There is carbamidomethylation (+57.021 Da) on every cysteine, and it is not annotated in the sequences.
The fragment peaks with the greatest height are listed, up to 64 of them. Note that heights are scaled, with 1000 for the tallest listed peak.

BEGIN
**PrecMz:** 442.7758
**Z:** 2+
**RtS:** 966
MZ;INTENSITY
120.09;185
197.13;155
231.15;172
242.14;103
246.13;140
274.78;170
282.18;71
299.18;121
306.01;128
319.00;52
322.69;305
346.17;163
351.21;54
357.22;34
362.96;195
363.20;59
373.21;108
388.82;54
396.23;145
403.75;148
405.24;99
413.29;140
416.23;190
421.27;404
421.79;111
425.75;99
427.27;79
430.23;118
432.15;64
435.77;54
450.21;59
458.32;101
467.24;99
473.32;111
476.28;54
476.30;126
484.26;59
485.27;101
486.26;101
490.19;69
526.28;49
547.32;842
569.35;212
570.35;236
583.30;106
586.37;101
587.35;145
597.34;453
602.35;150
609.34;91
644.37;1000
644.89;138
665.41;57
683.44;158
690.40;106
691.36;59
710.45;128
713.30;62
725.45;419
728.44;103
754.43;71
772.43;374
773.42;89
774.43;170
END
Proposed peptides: {"(carb)-VRQGILR": 0.65}
Measured neutral mass: 883.537 Da
Explained peaks: 458.32 y4, 586.37 y5, 299.18 b2, 484.26 b4, 597.34 b5, 569.35 y5-NH3, 725.45 y6-NH3, 467.24 b4-NH3

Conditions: Sample source (organism): Ovis aries. For digestion, trypsin was used. Analysis was carried out on timsTOF Pro.